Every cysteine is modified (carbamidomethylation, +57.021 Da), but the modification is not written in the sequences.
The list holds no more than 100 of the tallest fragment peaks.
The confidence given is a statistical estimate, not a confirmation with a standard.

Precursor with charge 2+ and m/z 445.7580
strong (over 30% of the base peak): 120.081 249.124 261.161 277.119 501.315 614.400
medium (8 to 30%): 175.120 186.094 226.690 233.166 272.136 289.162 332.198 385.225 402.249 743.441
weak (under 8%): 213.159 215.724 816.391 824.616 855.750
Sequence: FEIVLNR [99%]
Modified residues: none; Bond coverage: 6 of 6; Protein match: U5 small nuclear ribonucleoprotein 200 kDa helicase (SNRNP200, O75643); Taxon: Homo sapiens; Observed mass: 889.501 Da; Termini: one end was not made by the enzyme; Order taken from the database: none
Marked peaks:
120.081: F immonium
175.120: y1
213.159: internal IV
249.124: a2
272.136: y2-17
277.119: b2
289.162: y2
385.225: y3-17
402.249: y3
501.315: y4
614.400: y5
743.441: y6

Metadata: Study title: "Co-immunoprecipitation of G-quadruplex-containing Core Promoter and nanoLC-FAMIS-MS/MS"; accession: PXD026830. Sample species: Homo sapiens. Sample details: strain: HEK293T; material: nuclear extract; extract: pull-down with biotinylated G4-containing core promoter DNA; treatment: TMPyP4; dose: 20 µM. The digesting enzyme was trypsin. MS2 spectra: HCD, acquired on Orbitrap Exploris 480.